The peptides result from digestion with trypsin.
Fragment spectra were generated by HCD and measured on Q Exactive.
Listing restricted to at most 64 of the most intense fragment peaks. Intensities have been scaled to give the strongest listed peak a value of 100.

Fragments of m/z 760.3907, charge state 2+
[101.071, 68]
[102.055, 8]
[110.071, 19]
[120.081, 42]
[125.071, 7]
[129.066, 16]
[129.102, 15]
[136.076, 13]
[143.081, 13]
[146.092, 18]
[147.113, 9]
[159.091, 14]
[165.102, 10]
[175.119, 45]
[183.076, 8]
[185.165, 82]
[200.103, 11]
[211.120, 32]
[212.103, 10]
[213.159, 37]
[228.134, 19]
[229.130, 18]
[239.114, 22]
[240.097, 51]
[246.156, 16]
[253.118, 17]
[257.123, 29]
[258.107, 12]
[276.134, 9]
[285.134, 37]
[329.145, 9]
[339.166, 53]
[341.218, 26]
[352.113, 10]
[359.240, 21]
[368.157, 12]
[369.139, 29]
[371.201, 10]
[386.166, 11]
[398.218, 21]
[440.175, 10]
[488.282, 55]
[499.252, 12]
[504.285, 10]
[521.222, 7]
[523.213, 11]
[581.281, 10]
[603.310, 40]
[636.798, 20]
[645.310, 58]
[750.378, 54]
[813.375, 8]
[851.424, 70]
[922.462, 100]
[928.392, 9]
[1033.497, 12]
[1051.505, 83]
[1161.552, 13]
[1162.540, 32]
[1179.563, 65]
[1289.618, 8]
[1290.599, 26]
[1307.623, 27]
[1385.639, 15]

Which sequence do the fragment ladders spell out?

A neutral mass of 1518.767 Da follows from the precursor at m/z 760.3907 with charge 2+.

Reading from the C-terminal end, the y series starts at water plus a proton (19.018):
y1 175.119: +156.101 = R
y2 246.156: +71.037 = A
y3 359.240: +113.084 = L/I
y4 488.282: +129.042 = E
y5 603.310: +115.028 = D
y6 750.378: +147.068 = F
y7 851.424: +101.046 = T
y8 922.462: +71.038 = A
y9 1051.505: +129.043 = E
y10 1179.563: +128.058 = Q
y11 1307.623: +128.060 = Q
The whole peptide (MH+) lies 212.15 above the last y ion, matching tentatively L/I + V, order unknown

b series | from N-terminus | start H+ (1.007):
b2 213.159: +212.152 = tentatively L/I + V, order unknown
b3 341.218: +128.059 = Q
b? 1161.552: +820.334 = a gap, not read here
What remains between the final b ion and the whole peptide (MH+, less water)? 340.21 = a gap, not read here

Partial sequence: [212.152 Da]QQEATFDELAR. Leu and Ile weigh the same, so both are written L.

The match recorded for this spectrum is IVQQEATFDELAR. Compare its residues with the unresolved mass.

212.152 = IV (calculated 212.152)
Peptide mass: 1518.768 Da (calculated).

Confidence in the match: secure, 99%
What each peak is:
  175.119 y1
  246.156 y2
  359.240 y3
  488.282 y4
  603.310 y5
  750.378 y6
  851.424 y7
  922.462 y8
  1051.505 y9
  1179.563 y10
  1307.623 y11
  213.159 b2
  341.218 b3
  1161.552 b10
  229.130 y2-NH3
  1033.497 y9-H2O
  1162.540 y10-NH3
  581.281 y10-H2O++
  1289.618 y11-H2O
  1290.599 y11-NH3
  645.310 y11-H2O++
  185.165 a2
  228.134 VQ internal
  240.097 QE-H2O internal
  257.123 QQ internal
  258.107 QE internal
  329.145 QEA internal
  368.157 QQE-H2O internal
  386.166 QQE internal
  101.071 imm Q
  102.055 imm E
  120.081 imm F